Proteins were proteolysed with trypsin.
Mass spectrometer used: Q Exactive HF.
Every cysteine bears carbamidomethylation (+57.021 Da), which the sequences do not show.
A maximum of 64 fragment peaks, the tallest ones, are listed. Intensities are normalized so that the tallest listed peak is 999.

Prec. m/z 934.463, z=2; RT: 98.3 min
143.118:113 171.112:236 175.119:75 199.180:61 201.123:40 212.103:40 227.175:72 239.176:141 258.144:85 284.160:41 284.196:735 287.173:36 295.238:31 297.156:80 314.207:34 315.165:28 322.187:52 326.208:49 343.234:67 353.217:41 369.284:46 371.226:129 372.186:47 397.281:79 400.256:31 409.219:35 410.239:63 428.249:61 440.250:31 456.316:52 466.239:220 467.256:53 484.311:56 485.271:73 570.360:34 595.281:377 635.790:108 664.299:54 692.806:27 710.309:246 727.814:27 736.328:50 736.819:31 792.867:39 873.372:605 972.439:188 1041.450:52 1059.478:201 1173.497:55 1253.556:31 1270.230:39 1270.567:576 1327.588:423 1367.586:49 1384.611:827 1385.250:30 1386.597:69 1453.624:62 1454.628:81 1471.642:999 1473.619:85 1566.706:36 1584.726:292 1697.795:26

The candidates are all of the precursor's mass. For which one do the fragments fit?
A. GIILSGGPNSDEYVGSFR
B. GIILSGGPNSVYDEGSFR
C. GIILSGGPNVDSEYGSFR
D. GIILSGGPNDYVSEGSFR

Final answer: B, GIILSGGPNSVYDEGSFR. Matches among the b and y ions: 22 for A, 24 for B, 21 for C and 22 for D.

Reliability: 99%
Fragment ions: y1 = 175.119; y2 = 322.187; y3 = 409.219; y4 = 466.239; y5 = 595.281; y6 = 710.309; y7 = 873.372; y8 = 972.439; y9 = 1059.478; y11 = 1270.567; y11^2 = 635.790; y12 = 1327.588; y12^2 = 664.299; y13 = 1384.611; y13^2 = 692.806; y14 = 1471.642; y14^2 = 736.328; y15 = 1584.726; y15^2 = 792.867; y16 = 1697.795; b2 = 171.112; b3 = 284.196; b4 = 397.281; b5 = 484.311; y13-17 = 1367.586; y14-18 = 1453.624; y14-17 = 1454.628; y14-17^2 = 727.814; y15-18 = 1566.706; a2 = 143.118; a4 = 369.284; a5 = 456.316; II-28 internal = 199.180; LS internal = 201.123; PN internal = 212.103; II internal = 227.175; LSG internal = 258.144; ILS internal = 314.207; LSGG internal = 315.165; ILSG internal = 371.226